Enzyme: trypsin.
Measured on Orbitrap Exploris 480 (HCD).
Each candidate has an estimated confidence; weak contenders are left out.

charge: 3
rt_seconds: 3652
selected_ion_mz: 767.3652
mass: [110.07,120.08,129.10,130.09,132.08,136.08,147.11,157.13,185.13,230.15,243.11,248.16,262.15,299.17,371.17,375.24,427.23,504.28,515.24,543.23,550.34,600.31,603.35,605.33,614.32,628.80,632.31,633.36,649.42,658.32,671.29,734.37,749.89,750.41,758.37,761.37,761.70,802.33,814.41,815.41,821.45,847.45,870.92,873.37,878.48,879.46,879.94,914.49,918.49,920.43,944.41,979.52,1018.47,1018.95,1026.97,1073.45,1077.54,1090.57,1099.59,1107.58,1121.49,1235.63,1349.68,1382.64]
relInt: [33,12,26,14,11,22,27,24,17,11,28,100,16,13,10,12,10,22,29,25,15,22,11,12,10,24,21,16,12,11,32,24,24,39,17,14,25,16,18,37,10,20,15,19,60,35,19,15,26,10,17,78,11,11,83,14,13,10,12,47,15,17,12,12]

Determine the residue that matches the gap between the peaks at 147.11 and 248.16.
The residue matching the gap of 101.05 is threonine (T), residue mass 101.05.

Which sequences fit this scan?
[Gln->pyro-Glu]-QFFHQMAAEQGQAGRPAVDTK (almost certain, 99%)

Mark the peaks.
248.16 = y2; 1026.97 = b19^2+; 815.41 = y16^2+; 110.07 = immonium H; 671.29 = b5; 515.24 = a4; 147.11 = y1; 129.10 = y1-18; 543.23 = b4; 761.70 = parent-17^3+; 749.89 = y15^2+; 632.31 = y18^3+; 873.37 = b7; 944.41 = b8; 802.33 = b6; 914.49 = y9; 870.92 = y17-17^2+; 1073.45 = b9; 761.37 = parent-18^3+; 130.09 = y1-17; 120.08 = immonium F; 605.33 = y12-18^2+; 1099.59 = y11; 1018.47 = b19-17^2+; 230.15 = y2-18; 614.32 = y12^2+
Further peaks fit a co-eluting peptide: AINQQTGAFVEISR/2 at m/z 767.41, with 185.13 = b2; 262.15 = y2; 299.17 = b3; 375.24 = y3; 427.23 = b4; 504.28 = y4; 821.45 = y7; 878.48 = y8; 979.52 = y9; 1107.58 = y10; 1235.63 = y11; 1349.68 = y12